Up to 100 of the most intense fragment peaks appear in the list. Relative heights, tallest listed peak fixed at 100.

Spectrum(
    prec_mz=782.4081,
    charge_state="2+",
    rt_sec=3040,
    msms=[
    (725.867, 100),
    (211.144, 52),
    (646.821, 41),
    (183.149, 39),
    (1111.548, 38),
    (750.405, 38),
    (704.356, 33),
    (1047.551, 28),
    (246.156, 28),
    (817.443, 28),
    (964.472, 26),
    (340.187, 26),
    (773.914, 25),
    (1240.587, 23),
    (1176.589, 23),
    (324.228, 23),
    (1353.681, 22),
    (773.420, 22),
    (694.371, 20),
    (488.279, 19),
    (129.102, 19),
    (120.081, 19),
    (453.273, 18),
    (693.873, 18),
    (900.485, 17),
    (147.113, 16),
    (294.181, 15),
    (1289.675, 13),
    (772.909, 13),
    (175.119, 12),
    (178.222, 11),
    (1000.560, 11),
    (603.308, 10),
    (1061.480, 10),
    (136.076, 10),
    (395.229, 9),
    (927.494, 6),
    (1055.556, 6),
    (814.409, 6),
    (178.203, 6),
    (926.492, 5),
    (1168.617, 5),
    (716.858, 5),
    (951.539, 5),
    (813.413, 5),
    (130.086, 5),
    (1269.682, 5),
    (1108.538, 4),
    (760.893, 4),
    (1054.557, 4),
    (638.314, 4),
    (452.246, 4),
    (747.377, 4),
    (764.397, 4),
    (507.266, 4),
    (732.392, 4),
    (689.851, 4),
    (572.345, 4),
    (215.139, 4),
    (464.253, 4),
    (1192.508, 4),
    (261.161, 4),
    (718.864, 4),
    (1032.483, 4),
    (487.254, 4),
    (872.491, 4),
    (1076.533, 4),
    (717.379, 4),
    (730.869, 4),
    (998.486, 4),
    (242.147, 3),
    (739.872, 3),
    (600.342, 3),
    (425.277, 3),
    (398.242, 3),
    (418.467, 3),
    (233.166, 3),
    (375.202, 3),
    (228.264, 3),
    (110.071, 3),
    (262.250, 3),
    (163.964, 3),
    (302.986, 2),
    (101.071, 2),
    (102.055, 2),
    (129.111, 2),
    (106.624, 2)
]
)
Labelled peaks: 175.119 is y1, 246.156 is y2, 375.202 is y3, 488.279 is y4, 603.308 is y5, 704.356 is y6, 817.443 is y7, 964.472 is y8, 1111.548 is y9, 1240.587 is y10, 1353.681 is y11, 211.144 is b2, 324.228 is b3, 453.273 is b4, 600.342 is b5, 747.377 is b6, 1076.533 is b9, 900.485 is y8-CH4SO, 1047.551 is y9-CH4SO, 1176.589 is y10-CH4SO, 1289.675 is y11-CH4SO, 183.149 is a2, 425.277 is a4, 572.345 is a5, 750.405 is prec-CH4SO^2+, 215.139 is internal-IT, 102.055 is immonium E, 120.081 is immonium F, 129.111 is immonium R
Possible identities:
  PLLEFM(ox)ITDLEAR	firm
Modified residues: oxidation on M6; Calculated mass: 1562.8014 Da; Backbone bonds with an ion: 11 of 12; Order not shown by the fragments: P1-L2

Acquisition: The sample: run type: standard; material: synthetic tryptic peptide pool. The peptide ions were fragmented by HCD; the mass spectrometer was Orbitrap Fusion ETD. The sample consists of synthetic peptides.